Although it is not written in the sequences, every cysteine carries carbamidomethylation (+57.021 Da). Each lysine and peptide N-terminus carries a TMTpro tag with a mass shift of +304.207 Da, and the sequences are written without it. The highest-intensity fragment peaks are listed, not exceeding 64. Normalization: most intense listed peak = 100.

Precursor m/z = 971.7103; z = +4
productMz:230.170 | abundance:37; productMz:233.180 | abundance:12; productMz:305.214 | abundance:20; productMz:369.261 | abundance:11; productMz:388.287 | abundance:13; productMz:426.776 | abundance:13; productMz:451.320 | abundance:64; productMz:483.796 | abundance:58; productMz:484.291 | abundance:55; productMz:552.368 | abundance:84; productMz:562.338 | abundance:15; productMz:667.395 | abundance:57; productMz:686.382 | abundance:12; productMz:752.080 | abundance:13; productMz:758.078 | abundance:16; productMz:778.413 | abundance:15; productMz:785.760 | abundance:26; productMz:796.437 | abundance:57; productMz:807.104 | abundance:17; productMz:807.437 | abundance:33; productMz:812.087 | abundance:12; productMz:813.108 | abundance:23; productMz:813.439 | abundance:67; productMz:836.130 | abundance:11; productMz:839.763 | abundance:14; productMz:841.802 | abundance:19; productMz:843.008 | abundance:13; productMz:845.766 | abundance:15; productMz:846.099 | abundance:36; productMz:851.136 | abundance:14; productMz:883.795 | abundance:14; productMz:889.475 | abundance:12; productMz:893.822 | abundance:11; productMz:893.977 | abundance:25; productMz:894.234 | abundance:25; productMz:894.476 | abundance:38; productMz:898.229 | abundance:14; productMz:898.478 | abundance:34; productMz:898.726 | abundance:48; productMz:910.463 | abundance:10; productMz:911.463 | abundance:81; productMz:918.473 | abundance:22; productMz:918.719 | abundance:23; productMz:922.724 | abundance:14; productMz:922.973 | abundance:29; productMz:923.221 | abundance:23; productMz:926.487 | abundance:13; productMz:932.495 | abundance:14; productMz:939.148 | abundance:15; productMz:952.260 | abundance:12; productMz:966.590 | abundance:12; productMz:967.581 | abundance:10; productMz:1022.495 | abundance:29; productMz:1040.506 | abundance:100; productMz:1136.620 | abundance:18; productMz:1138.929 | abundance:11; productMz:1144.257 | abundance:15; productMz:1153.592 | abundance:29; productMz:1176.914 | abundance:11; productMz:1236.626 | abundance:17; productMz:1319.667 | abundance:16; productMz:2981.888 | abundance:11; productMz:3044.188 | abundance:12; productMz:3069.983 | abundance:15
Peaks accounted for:
451.320: y1
552.368: y2
667.395: y3
796.437: y4
911.463: y5
1040.506: y6
1153.592: y7
369.261: b1²⁺
966.590: b3
483.796: b3²⁺
1022.495: y6-H2O
1236.626: y8-H3PO4
305.214: intact tag
What it could be:
1. KNDGVKES(ph)S(ph)ESTNTT(ph)IEDEDTK	0.10
2. KNDGVKES(ph)SES(ph)TNTT(ph)IEDEDTK	0.10
3. KNDGVKESS(ph)ES(ph)TNTT(ph)IEDEDTK	0.10
4. KNDGVKES(ph)SEST(ph)NTT(ph)IEDEDTK	0.05
Positional isomers that this scan does not fully resolve.

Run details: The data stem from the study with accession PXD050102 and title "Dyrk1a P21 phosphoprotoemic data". The sample was sourced from Mus musculus. Conditions of this sample: material: whole brain; time: postnatal day 21; extract: phosphopeptide immunoaffinity enrichment. Proteins were proteolysed with trypsin. Fragmentation was carried out by HCD, with Orbitrap Fusion as the instrument.